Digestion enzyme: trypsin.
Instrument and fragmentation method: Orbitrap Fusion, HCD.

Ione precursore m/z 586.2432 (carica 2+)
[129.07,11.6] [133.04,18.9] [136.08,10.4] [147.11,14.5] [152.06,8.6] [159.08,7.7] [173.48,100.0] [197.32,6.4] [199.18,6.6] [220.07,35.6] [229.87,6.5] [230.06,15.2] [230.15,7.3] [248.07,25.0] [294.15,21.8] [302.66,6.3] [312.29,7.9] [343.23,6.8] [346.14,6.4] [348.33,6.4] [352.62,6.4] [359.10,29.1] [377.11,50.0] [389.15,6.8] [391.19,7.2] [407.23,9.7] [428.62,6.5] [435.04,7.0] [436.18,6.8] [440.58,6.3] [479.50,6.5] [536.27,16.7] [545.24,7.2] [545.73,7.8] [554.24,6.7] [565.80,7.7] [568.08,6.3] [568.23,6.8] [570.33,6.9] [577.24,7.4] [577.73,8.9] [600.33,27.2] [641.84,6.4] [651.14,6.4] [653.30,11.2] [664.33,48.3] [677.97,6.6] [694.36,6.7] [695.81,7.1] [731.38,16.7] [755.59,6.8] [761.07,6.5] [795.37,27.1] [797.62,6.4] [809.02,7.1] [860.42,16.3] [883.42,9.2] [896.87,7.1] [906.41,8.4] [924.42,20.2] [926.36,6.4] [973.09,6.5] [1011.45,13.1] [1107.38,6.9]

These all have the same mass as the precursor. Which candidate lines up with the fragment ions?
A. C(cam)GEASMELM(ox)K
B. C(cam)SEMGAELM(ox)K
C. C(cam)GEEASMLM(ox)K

Pick B, C(cam)SEMGAELM(ox)K.

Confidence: very high
Peak assignments:
* 147.11 = y1+
* 294.15 = y2+
* 407.23 = y3+
* 536.27 = y4+
* 664.33 = y6+
* 795.37 = y7+
* 924.42 = y8+
* 1011.45 = y9+
* 248.07 = b2+
* 377.11 = b3+
* 230.15 = y2-CH4SO+
* 343.23 = y3-CH4SO+
* 600.33 = y6-CH4SO+
* 731.38 = y7-CH4SO+
* 860.42 = y8-CH4SO+
* 906.41 = y8-H2O+
* 230.06 = b2-H2O+
* 359.10 = b3-H2O+
* 133.04 = a1+
* 220.07 = a2+
* 554.24 = precursor-CH4SO++
* 577.24 = precursor-H2O++
* 577.73 = precursor-NH3++
* 129.07 = GA internal
* 389.15 = EMGA internal